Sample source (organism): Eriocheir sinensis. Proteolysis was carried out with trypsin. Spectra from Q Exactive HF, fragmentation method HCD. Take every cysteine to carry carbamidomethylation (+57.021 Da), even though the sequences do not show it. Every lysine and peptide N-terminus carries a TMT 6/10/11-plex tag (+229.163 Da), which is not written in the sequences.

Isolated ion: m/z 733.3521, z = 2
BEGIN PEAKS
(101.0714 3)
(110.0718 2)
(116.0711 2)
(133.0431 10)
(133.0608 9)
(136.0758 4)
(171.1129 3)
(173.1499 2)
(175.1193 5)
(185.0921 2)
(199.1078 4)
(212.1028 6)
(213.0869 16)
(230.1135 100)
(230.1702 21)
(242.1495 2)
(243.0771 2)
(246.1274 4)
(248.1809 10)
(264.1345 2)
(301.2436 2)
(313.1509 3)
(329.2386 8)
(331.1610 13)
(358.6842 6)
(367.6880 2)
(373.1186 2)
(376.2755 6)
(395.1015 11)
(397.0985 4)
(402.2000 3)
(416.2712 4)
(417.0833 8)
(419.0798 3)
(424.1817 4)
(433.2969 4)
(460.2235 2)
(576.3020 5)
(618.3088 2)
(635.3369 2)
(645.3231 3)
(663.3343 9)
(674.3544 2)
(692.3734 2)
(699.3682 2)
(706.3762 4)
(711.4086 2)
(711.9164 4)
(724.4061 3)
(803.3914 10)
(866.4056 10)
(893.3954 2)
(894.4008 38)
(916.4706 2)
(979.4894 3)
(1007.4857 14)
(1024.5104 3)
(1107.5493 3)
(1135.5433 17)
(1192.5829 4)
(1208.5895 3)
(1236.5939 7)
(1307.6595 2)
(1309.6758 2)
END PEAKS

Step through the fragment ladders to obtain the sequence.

In neutral form, the 2+ precursor at m/z 733.3521 has a mass of 1464.690 Da.

Series: y; read from: C-terminus; start: water plus a proton (19.018):
y1 133.0608: +114.0430 = N
y2 230.1135: +97.0527 = P
y3 331.1610: +101.0475 = T
MH+ exceeds the last y ion by 1134.54, corresponding to an unresolved gap

We read the b series from the N-terminus, starting from a proton (1.007):
b1 329.2386: +328.2313 = V with the terminal +229.16
b2 416.2712: +87.0326 = S
b3 576.3020: +160.0308 = C(+57.02)
b4 663.3343: +87.0323 = S
b6 894.4008: +231.0665 = a gap consistent with A + C(+57.02)
b7 1007.4857: +113.0849 = L/I
b8 1135.5433: +128.0576 = Q
b9 1236.5939: +101.0506 = T
From the end of the b ladder to the whole peptide (MH+, less water): 211.09 = a gap consistent with N + P

From these steps alone: VSCS<gap 231.0665>LQTPN. Any L could be I.

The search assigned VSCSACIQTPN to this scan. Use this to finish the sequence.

Gap 231.0665 -> AC[Carbamidomethyl] (231.068)
The peptide's calculated mass is 1464.690 Da.

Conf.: confident
Peak annotations: 133.0608 = y1 | 230.1135 = y2 | 331.1610 = y3 | 329.2386 = b1 | 416.2712 = b2 | 576.3020 = b3 | 663.3343 = b4 | 894.4008 = b6 | 1007.4857 = b7 | 1135.5433 = b8 | 1236.5939 = b9 | 212.1028 = y2-H2O | 213.0869 = y2-NH3 | 313.1509 = y3-H2O | 645.3231 = b4-H2O | 301.2436 = a1 | 635.3369 = a4 | 866.4056 = a6 | 979.4894 = a7 | 1107.5493 = a8 | 1208.5895 = a9 | 171.1129 = TP-CO internal | 199.1078 = TP internal | 242.1495 = IQ internal | 101.0714 = imm(Q) | 133.0431 = imm(C(cam)) | 230.1702 = intact tag